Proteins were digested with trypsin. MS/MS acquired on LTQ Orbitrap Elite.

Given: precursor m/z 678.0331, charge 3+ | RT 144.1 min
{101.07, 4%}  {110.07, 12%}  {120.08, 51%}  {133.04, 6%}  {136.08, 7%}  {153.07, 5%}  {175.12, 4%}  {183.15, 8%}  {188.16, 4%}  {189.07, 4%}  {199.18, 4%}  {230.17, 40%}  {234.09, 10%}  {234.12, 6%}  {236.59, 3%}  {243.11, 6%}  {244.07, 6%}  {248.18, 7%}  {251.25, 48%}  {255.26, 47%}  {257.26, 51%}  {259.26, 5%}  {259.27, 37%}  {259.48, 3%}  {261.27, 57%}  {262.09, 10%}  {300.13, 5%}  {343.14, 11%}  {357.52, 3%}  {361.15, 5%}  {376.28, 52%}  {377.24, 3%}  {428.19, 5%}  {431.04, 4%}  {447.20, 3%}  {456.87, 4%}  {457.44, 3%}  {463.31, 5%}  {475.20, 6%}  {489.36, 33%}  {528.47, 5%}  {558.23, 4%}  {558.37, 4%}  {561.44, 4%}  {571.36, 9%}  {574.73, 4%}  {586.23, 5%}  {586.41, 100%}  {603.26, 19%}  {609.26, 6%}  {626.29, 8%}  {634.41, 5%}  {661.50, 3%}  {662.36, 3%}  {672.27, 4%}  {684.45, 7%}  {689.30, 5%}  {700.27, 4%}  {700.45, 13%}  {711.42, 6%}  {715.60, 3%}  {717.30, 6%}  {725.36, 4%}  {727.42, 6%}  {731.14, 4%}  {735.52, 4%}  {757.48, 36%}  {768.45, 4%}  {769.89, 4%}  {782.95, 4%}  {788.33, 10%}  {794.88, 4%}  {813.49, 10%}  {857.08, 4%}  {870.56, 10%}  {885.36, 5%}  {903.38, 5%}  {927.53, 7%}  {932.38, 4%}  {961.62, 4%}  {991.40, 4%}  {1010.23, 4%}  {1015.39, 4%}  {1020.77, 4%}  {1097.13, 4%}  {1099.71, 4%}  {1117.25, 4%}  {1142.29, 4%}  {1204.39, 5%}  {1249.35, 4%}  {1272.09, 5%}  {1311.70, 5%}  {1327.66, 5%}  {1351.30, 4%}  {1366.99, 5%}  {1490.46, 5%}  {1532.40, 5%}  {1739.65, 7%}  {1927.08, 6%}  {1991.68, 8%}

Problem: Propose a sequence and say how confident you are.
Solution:
1. C[Carbamidomethyl]TVNQNANFLIGNPLK[TMT6plex] (confident, 99%)

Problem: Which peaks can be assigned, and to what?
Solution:
101.07	imm Q
120.08	imm F
133.04	a1+
230.17	whole tag
234.09	a2+
244.07	b2-H2O+
262.09	b2+
300.13	internal NAN
343.14	b3-H2O+
361.15	b3+
376.28	y1+
428.19	internal NQNA
447.20	a4+
475.20	b4+
489.36	y2+
586.23	b5-NH3+
586.41	y3+
603.26	b5+
689.30	a6+
700.27	b6-NH3+
700.45	y4+
717.30	b6+
757.48	y5+
788.33	b7+
870.56	y6+
885.36	b8-NH3+
927.53	y15-H2O++